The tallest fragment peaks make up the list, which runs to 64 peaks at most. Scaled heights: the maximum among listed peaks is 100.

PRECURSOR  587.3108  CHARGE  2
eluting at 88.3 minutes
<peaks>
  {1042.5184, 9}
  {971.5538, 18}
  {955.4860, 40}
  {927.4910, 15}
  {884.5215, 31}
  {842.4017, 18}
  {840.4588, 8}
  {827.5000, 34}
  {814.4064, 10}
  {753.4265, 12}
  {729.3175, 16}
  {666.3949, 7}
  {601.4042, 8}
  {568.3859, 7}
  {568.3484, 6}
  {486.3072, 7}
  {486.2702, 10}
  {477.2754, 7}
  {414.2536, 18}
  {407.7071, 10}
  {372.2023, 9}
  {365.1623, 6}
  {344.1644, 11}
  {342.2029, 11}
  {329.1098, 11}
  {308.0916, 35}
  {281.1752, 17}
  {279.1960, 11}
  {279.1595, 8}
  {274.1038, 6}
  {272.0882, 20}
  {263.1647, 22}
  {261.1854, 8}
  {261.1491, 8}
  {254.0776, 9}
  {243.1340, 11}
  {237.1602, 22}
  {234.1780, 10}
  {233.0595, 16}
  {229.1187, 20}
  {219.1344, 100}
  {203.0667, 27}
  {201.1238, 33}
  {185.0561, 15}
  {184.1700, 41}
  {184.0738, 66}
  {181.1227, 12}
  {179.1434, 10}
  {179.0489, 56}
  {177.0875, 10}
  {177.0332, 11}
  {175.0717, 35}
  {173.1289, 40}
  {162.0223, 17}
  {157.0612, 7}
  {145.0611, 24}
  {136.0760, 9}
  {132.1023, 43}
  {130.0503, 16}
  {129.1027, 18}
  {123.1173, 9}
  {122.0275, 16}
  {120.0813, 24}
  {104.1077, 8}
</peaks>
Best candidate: DSSGPERILSI [high]
PTMs: none
Monoisotopic mass: 1172.6037 Da
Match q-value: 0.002
Source protein: Heterogeneous nuclear ribonucleoprotein K (Hnrnpk, P61979)
Position in protein: 80-90
Measured neutral mass: 1172.607 Da
Residues whose order the peaks leave open: D1-S2, P5-E6
Ions assigned: 132.10 [y1]; 145.06 [int. SG]; 175.07 [a2]; 185.06 [b2-H2O]; 201.12 [y2-H2O]; 203.07 [b2]; 219.13 [y2]; 272.09 [b3-H2O]; 329.11 [b4-H2O]; 365.16 [b7^2]; 414.25 [y7^2]; 477.28 [y9-H2O^2]; 601.40 [y5]; 729.32 [b7]; 814.41 [a8]; 827.50 [y7]; 842.40 [b8]; 884.52 [y8]; 927.49 [a9]; 955.49 [b9]; 971.55 [y9]; 1042.52 [b10]

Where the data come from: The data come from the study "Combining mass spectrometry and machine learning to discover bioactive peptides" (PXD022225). This one is from Mus musculus. Conditions of this sample: material: liver; strain: C57BL/KS; genotype: Lepr db/+; health: lean control; time: age 15 weeks. The spectra come from peptides that were not subjected to protease digestion. The data were collected using HCD fragmentation.